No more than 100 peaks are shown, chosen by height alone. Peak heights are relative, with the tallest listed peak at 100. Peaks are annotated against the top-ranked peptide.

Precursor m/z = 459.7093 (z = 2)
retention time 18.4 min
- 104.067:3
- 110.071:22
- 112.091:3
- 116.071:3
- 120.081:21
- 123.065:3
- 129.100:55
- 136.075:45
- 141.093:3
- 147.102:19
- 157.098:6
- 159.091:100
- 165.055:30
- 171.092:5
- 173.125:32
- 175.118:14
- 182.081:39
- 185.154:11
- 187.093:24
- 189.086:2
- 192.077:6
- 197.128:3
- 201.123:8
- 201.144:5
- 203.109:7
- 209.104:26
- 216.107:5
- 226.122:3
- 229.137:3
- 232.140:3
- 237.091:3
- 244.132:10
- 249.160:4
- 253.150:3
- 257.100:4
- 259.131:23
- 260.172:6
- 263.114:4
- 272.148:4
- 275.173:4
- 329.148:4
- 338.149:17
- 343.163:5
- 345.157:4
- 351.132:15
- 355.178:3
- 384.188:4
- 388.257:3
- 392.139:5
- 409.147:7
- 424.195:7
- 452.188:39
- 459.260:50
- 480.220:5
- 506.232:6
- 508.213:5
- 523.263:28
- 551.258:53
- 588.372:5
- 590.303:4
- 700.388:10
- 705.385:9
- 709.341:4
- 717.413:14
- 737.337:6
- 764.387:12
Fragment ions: imm W at 159.091, b5 at 551.258, imm Y at 136.075, y1 at 182.081, b4 at 452.188, a5 at 523.263, b2 at 209.104, imm H at 110.071, b3 at 338.149, y6^2+ at 424.195, b6 at 737.337, internal ENV at 343.163, internal HENV at 480.220, a6 at 709.341
First choice: AHENVWY (confidence 0.98)
PTMs: none
Monoisotopic mass: 917.4032 Da
Mass error: +1.0 ppm
Explained intensity: 44%
Measured neutral mass: 917.404 Da
Specificity: one end was not made by the enzyme

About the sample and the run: Peptides were generated by digestion with trypsin.